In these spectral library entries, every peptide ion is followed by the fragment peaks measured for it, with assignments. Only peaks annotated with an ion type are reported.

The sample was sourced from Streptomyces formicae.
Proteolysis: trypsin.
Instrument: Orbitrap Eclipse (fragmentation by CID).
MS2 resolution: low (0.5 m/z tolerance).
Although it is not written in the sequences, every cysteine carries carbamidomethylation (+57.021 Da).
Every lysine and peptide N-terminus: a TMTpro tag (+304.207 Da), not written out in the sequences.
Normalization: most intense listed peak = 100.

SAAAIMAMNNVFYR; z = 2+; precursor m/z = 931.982
392.20 32 (b1)
463.27 36 (b2)
485.29 13 (y3)
534.36 49 (b3)
605.32 57 (b4)
681.34 11 (y5-NH3)
718.38 71 (b5)
795.38 18 (y6-NH3)
812.34 14 (y6)
849.51 55 (b6)
850.49 13 (b6 isotope)
920.51 29 (b7)
922.97 33 (precursor-H2O++)
943.36 17 (y7)
1014.50 55 (y8)
1051.52 12 (b8)
1145.56 100 (y9)
1146.41 16 (y9 isotope)
1165.52 9 (b9)
1258.64 69 (y10)
1329.67 81 (y11)
1330.60 21 (y11 isotope)
1378.74 17 (b11)
1400.65 64 (y12)
1471.66 45 (y13)
1525.69 9 (b12)
1688.87 18 (b13)
Est. probability: 0.99